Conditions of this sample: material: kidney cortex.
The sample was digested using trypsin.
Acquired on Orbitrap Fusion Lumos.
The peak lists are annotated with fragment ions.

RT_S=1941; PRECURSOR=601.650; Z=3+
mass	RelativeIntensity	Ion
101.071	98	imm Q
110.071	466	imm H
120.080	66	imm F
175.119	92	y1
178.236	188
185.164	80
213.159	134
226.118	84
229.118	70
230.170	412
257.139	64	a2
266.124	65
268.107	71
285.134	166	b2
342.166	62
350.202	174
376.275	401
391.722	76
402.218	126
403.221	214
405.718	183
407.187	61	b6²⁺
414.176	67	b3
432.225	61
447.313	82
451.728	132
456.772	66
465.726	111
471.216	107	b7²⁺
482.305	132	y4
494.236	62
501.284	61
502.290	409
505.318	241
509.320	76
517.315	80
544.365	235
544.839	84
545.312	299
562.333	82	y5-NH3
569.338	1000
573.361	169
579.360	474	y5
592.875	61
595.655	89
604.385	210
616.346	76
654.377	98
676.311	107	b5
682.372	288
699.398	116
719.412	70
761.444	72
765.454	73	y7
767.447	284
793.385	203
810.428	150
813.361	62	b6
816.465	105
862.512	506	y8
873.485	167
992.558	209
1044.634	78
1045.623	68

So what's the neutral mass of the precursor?
1801.928 Da, i.e. (m/z − 1.00728) × 3.

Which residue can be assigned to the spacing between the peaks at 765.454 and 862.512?
Between the peaks lies a gap of 97.058, matching proline (P), for which the residue mass is 97.053.

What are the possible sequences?
* FHEYVHQPSVPPPLR, 99%

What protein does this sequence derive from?
Acyl-coenzyme A oxidase (ACOX3, A0ABI7Z2U2), residues 571 to 585.

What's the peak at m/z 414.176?
Ion: b3. m/z: 414.176. Corresponds to the first 3 residues (FHE), charge 1+.

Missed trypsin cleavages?
No site was missed.